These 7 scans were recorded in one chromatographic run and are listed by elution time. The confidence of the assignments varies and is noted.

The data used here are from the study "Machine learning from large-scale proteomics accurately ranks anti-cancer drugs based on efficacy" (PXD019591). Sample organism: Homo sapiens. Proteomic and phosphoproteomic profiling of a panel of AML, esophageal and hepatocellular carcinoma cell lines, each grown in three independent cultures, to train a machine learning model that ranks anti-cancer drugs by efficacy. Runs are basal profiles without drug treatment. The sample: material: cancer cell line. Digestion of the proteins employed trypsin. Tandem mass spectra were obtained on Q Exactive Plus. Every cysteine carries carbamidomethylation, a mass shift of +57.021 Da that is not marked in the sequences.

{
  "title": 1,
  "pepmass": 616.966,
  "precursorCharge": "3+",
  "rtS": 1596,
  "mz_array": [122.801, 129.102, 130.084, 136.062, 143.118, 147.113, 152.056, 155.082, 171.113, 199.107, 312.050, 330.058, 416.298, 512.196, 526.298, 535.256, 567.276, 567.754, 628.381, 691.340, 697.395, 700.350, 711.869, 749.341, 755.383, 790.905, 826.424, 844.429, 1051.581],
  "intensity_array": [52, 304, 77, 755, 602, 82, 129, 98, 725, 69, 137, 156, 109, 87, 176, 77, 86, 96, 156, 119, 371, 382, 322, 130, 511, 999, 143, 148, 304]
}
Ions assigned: 790.905 = y15-H3PO4^2; 171.113 = b2; 143.118 = a2; 755.383 = y14-H3PO4^2; 697.395 = y6-H3PO4; 711.869 = y13-H3PO4^2; 129.102 = y1-H2O; 1051.581 = y9-H3PO4; 526.298 = y9-H3PO4^2; 628.381 = y5; 826.424 = y16-H3PO4^2; 416.298 = y3; 147.113 = y1; 130.084 = y1-NH3
Hits: {"VAASGAQDPEKS[+79.9663]PDRLK": 0.99}
Source protein: Centrosome and spindle pole-associated protein 1 (CSPP1, Q1MSJ5); Observed mass: 1847.876 Da

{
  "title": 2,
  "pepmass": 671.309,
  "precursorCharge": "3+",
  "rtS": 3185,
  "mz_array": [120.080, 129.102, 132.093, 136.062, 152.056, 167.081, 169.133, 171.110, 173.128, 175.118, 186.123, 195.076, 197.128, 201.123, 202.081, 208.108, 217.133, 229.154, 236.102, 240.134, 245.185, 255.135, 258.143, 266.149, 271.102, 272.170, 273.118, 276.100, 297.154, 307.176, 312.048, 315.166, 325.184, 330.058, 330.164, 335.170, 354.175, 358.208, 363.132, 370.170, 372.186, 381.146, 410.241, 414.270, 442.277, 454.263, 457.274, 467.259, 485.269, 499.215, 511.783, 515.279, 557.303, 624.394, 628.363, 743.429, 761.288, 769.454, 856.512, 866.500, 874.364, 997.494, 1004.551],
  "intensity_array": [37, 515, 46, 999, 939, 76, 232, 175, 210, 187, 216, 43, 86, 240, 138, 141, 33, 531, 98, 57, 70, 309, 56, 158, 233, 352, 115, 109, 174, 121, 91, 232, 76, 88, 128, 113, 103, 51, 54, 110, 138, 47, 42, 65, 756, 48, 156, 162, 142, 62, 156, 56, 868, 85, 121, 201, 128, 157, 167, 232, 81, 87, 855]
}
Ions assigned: 557.303 = y5; 442.277 = y4; 272.170 = y2; 866.500 = y8; 186.123 = y3^2; 175.118 = y1; 769.454 = y7; 511.783 = y10-H3PO4^2; 761.288 = b8-H2O; 276.100 = b3; 874.364 = b9-H2O; 363.132 = b4
Hits: {"AGM[+15.9949]SSNQSISS[+79.9663]PVLDAVPR": 0.75, "AGM[+15.9949]SSNQSIS[+79.9663]SPVLDAVPR": 0.20}
The doubt is over which residue is modified.
Source protein: Serine/arginine repetitive matrix protein 2 (SRRM2, Q9UQ35); Observed mass: 2010.905 Da

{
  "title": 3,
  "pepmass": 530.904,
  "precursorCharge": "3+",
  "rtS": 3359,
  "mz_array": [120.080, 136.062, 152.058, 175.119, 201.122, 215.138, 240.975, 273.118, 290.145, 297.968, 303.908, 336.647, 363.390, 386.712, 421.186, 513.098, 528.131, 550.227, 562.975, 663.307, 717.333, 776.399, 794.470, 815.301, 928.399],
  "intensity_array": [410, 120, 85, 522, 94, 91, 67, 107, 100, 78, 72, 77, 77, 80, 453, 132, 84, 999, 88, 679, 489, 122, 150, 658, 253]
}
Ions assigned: 550.227 = y4; 663.307 = y5; 815.301 = b7; 175.119 = y1; 717.333 = b7-H3PO4; 421.186 = y3; 120.080 = F immonium; 928.399 = b8; 776.399 = y6; 273.118 = y2-NH3; 290.145 = y2
Hits: {"ARS[+79.9663]GTFDLLEMDR": 0.55, "ARSGT[+79.9663]FDLLEMDR": 0.45}
The doubt is over which residue is modified.
Source protein: 4'-phosphopantetheine phosphatase (PANK4, Q9NVE7); Observed mass: 1589.690 Da

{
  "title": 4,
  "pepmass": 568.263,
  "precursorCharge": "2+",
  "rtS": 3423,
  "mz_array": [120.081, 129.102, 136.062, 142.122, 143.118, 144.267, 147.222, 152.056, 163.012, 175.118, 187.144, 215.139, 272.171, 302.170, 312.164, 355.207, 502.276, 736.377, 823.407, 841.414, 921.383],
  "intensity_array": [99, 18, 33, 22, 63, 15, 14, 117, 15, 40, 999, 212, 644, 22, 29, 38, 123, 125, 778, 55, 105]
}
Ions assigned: 187.144 = a2; 823.407 = y7-H3PO4; 272.171 = y2; 215.139 = b2; 736.377 = y6-H3PO4; 502.276 = y4-H3PO4; 921.383 = y7; 120.081 = F immonium; 175.118 = y1; 355.207 = y3-H3PO4; 302.170 = b3
Hits: {"TLSSFFT[+79.9663]PR": 0.98}
Source protein: DNA ligase 1 (LIG1, P18858); Observed mass: 1134.511 Da

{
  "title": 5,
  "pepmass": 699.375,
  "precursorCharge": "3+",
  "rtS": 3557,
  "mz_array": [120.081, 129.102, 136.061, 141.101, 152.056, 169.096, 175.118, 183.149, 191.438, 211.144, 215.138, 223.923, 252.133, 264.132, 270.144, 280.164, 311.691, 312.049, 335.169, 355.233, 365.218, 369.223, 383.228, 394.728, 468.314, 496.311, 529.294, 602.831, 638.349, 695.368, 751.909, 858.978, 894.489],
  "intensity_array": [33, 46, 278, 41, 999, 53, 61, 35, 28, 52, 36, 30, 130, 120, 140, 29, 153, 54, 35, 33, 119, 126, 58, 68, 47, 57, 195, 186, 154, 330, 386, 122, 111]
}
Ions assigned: 751.909 = y14-H3PO4^2; 695.368 = y13-H3PO4^2; 529.294 = y10-H3PO4^2; 602.831 = y11-H3PO4^2; 638.349 = y12-H3PO4^2; 311.691 = y5^2; 270.144 = int. PAT; 252.133 = int. PAT-H2O; 369.223 = y3; 858.978 = y16-H3PO4^2; 365.218 = b4-H2O; 894.489 = y17-H3PO4^2; 394.728 = y7-H3PO4^2; 175.118 = y1; 383.228 = b4; 496.311 = b5; 169.096 = int. PA; 211.144 = b2; 468.314 = a5; 141.101 = int. PA-CO; 215.138 = int. TL; 183.149 = a2; 355.233 = a4; 120.081 = F immonium
Hits: {"LPATLLNAFPTAPS[+79.9663]PRPPR": 0.98}
Source protein: N-alpha-acetyltransferase 80 (NAA80, Q93015); Observed mass: 2095.103 Da

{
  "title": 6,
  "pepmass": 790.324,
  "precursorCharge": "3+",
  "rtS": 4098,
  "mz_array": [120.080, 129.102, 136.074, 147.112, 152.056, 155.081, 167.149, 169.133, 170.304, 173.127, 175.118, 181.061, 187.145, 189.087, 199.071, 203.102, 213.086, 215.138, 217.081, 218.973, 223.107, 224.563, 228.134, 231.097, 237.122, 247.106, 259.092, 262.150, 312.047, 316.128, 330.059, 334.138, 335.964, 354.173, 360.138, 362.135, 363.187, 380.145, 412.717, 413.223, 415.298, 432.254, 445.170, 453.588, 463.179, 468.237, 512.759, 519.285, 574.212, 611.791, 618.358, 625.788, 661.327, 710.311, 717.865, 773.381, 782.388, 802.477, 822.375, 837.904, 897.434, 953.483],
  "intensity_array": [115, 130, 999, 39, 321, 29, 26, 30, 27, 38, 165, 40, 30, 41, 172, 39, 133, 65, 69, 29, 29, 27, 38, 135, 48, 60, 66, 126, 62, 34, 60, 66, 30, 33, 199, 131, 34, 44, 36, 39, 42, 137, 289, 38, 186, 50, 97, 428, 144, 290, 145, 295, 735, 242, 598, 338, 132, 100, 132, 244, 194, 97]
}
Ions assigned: 136.074 = Y immonium; 519.285 = y5; 710.311 = y13-H3PO4^2; 360.138 = int. TEE; 463.179 = b4-H2O; 199.071 = b2-H2O; 175.118 = y1; 618.358 = y6; 432.254 = y4; 362.135 = b3-H2O; 262.150 = y2; 953.483 = y9-H3PO4; 512.759 = y10-H3PO4^2; 217.081 = b2; 380.145 = b3; 189.087 = a2; 413.223 = y8-H3PO4^2 iso1; 412.717 = y8-H3PO4^2
Hits: {"ESYTEEIVS[+79.9663]EAES[+79.9663]HVSGISR": 0.98}
Source protein: Deoxynucleotidyltransferase terminal-interacting protein 2 (DNTTIP2, Q5QJE6); Observed mass: 2367.950 Da

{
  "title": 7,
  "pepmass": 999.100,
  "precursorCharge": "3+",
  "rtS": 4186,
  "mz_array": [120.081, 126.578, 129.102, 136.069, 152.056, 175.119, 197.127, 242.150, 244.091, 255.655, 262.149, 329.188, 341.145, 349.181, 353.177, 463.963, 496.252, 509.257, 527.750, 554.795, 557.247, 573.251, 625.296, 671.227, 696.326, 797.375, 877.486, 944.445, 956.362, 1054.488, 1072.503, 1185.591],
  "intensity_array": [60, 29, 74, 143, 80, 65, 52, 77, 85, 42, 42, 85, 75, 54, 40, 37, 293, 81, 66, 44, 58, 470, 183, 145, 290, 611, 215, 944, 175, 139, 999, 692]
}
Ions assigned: 1072.503 = y9; 944.445 = y8; 1185.591 = y10; 797.375 = y7; 573.251 = b5-H3PO4; 496.252 = y4; 696.326 = y6; 625.296 = y5; 671.227 = b5; 1054.488 = y9-H2O; 244.091 = int. EN; 242.150 = int. LQ; 341.145 = int. PEN; 527.750 = y9-H2O^2; 175.119 = y1; 120.081 = F immonium; 557.247 = b10-H3PO4^2; 349.181 = y3; 262.149 = y2
Hits: {"KS[+79.9663]PM[+15.9949]MPENAENEGDALLQFTAEFSSR": 0.45, "KS[+79.9663]PMM[+15.9949]PENAENEGDALLQFTAEFSSR": 0.45}
The doubt is over which residue is modified.
Source protein: FAS-associated factor 1 (FAF1, Q9UNN5); Observed mass: 2994.278 Da